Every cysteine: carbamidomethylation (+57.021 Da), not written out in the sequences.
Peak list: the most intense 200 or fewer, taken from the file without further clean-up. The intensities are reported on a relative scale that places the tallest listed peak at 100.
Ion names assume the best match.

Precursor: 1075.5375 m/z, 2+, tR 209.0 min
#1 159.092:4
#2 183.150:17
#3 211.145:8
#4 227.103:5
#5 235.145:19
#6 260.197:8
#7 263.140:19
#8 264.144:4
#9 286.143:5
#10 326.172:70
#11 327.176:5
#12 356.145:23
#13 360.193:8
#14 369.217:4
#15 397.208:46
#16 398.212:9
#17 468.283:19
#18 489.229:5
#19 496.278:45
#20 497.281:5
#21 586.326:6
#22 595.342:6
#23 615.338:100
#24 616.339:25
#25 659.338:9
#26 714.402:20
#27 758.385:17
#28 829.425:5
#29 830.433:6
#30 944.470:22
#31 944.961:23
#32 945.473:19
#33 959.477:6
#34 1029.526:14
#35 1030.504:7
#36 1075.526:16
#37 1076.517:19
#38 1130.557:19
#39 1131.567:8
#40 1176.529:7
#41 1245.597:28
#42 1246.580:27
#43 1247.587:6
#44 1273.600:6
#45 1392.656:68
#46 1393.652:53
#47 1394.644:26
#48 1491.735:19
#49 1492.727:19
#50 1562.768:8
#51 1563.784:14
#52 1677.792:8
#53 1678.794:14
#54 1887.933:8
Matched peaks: 183.150: PL-CO internal; 211.145: PL internal; 227.103: PE internal; 235.145: a2; 260.197: y2; 263.140: b2; 264.144: b2 M+1; 286.143: DAV internal; 326.172: PLD internal; 327.176: PLD internal M+1; 356.145: PEE internal; 360.193: b3; 397.208: PLDA internal; 398.212: PLDA internal M+1; 496.278: PLDAV internal; 497.281: PLDAV internal M+1; 615.338: y5; 616.339: y5 M+1; 659.338: b6; 714.402: y6; 829.425: y7; 830.433: y7 M+1; 944.470: y17²⁺; 1029.526: y9; 1130.557: y10; 1131.567: y10 M+1; 1245.597: y11; 1392.656: y12; 1393.652: y12 M+1; 1394.644: y12 M+2; 1491.735: y13; 1492.727: y13 M+1; 1562.768: y14; 1563.784: y14 M+1; 1677.792: y15; 1678.794: y15 M+1; 1887.933: y17
Best candidate: VYPLDAVFDTAEDVPEEIK
Assignment confidence: highly likely
Precursor error: +6.4 ppm
Explained intensity: 80%
Bonds covered: 13 of 18
Observed mass: 2149.060 Da

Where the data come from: Log-phase biomass pooled from duplicate cultures; SDS/HEPES lysis, DTT/iodoacetamide, magnetic bead (SP3-like) cleanup, overnight trypsin digestion; reverse-phase LC-MS/MS on a Q Exactive, technical triplicate injections, spectral counting. The sample: organism: Thalassiosira pseudonana; strain: CCMP1335; material: whole cells; treatment: zinc added (no cobalt); time: log phase; medium: EDTA-buffered trace metal seawater medium. Protease used: trypsin. These spectra were measured on Q Exactive.